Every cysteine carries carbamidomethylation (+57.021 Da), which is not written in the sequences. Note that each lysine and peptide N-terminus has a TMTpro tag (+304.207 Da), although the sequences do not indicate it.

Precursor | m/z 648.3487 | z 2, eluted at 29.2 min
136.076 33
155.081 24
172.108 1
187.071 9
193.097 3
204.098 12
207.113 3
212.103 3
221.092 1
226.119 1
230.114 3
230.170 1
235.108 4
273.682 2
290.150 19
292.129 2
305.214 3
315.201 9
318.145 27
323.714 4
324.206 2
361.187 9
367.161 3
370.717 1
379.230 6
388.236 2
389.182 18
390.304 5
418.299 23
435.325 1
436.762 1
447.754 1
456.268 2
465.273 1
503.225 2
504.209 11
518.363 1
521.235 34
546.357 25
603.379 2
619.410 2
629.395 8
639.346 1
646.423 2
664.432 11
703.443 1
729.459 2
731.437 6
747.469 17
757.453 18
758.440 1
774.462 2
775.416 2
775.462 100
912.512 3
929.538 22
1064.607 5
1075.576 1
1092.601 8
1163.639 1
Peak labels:
204.10,y2 +AN
367.16,y3 +Y
521.24,y5 +PG
418.30,b1 +I
546.36,b2 +Q
775.46,b4 +TQ
929.54,b6 +PG
1092.60,b7 +Y
1163.64,b8 +A
187.07,y2-NH3
504.21,y5-NH3
629.40,b3-H2O
757.45,b4-H2O
758.44,b4-NH3
912.51,b6-NH3
1075.58,b7-NH3
390.30,a1
518.36,a2
619.41,a3
747.47,a4
1064.61,a7
639.35,p-H2O^2
155.08,PG internal
193.10,GY-CO internal
207.11,YA-CO internal
212.10,QT-H2O internal
221.09,GY internal
226.12,QP internal
230.11,QT internal
235.11,YA internal
292.13,GYA internal
318.15,PGY internal
389.18,PGYA internal
136.08,Imm-Y
305.21,tag ion
Proposed peptide: IQTQPGYAN
P(correct): 99%
PTMs: only the fixed ones
Formula: C51[13C]7H91N13[15N]2O18
Theoretical neutral mass: 1294.6842 Da
Protein's organism: Mus musculus
Measured neutral mass: 1294.683 Da
Order not shown by the fragments: T3-Q4, P5-G6

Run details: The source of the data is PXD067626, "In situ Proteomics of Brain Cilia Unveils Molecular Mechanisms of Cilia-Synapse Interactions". This one is from Mus musculus. Sample details: extract: streptavidin-enriched biotinylated proteins; fraction: fraction 3. Digestion protease: trypsin. Fragmentation type: HCD.